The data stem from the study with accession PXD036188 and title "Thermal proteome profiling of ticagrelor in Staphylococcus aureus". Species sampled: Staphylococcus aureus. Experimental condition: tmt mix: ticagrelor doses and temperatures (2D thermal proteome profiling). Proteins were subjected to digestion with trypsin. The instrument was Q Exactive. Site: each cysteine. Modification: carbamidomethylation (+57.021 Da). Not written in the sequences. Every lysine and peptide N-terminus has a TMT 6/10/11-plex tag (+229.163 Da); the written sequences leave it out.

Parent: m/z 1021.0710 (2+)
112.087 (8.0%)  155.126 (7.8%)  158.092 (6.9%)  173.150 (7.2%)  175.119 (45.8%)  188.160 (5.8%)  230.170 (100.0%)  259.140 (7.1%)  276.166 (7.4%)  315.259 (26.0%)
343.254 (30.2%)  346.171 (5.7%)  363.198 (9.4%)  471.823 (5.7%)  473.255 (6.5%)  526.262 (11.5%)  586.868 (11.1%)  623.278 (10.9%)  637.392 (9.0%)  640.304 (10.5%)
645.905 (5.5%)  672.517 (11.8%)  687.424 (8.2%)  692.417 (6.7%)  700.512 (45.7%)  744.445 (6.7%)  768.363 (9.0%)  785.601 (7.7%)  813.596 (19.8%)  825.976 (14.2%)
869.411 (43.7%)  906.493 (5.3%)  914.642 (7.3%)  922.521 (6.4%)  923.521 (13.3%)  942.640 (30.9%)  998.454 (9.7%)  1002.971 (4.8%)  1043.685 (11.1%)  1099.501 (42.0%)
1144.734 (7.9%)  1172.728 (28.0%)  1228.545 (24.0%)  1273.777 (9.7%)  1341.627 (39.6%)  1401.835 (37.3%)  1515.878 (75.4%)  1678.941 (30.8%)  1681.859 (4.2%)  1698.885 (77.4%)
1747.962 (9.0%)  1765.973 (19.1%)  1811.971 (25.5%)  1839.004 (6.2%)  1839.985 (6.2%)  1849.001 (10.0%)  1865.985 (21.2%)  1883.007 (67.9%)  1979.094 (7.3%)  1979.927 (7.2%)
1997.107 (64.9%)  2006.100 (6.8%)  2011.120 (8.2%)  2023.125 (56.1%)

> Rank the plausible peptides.
* IKLETETQNYSTR, probability 99%

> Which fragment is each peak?
175.119 y1 | 276.166 y2 | 363.198 y3 | 526.262 y4 | 640.304 y5 | 768.363 y6 | 869.411 y7 | 998.454 y8 | 1099.501 y9 | 1228.545 y10 | 1341.627 y11 | 1698.885 y12 | 343.254 b1 | 700.512 b2 | 813.596 b3 | 942.640 b4 | 1043.685 b5 | 1172.728 b6 | 586.868 b6^2 | 1273.777 b7 | 637.392 b7^2 | 1401.835 b8 | 1515.878 b9 | 1678.941 b10 | 1765.973 b11 | 158.092 y1-NH3 | 259.140 y2-NH3 | 346.171 y3-NH3 | 623.278 y5-NH3 | 1681.859 y12-NH3 | 692.417 b8-H2O^2 | 1747.962 b11-H2O | 1849.001 b12-H2O | 315.259 a1 | 672.517 a2 | 785.601 a3 | 914.642 a4 | 1144.734 a6 | 112.087 imm R-NH3 | 230.170 cleaved tag

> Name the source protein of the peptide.
Transcription termination factor Rho (rho, Q9AGF7), residues 161 to 173 (not unique: other genes encoding it, 2).